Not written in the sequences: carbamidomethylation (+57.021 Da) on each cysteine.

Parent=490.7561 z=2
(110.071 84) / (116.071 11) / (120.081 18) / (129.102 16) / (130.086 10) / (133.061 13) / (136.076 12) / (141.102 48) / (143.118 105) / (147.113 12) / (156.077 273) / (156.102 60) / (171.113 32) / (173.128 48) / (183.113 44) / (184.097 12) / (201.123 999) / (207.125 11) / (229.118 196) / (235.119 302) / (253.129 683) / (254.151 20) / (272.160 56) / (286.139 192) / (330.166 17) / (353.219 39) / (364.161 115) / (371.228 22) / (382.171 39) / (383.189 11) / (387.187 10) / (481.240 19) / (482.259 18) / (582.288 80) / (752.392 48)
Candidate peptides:
1. DIGITVEPH | almost certain
Modified residues: none; Calculated monoisotopic mass: 979.4975 Da; Error: +0.2 ppm; Share of listed intensity explained: 90%; Cleavage: one end was not made by the enzyme; Order taken from the database: D1-I2
Identified fragments: Imm-H = 110.07 | int IG-CO = 143.12 | y1 = 156.08 | int IG = 171.11 | a2 = 201.12 | b2 = 229.12 | y2-H2O = 235.12 | y2 = 253.13 | int GIT-H2O = 254.15 | int GIT = 272.16 | b3 = 286.14 | int TVE = 330.17 | y3-H2O = 364.16 | int GITV = 371.23 | y3 = 382.17 | y4 = 481.24 | b5-H2O = 482.26 | y5 = 582.29 | y7 = 752.39

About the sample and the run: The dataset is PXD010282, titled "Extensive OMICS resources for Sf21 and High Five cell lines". The study covers Spodoptera frugiperda and Trichoplusia ni. Conditions of this sample: strain: Sf21; material: cells; extract: tryptic peptides, high pH reversed-phase prefractionated; method: MaxQuant Andromeda peak list, HCD FTMS. Proteins were subjected to digestion with trypsin. Multiply charged fragments may be listed at their singly charged m/z, since the data were charge-deconvoluted.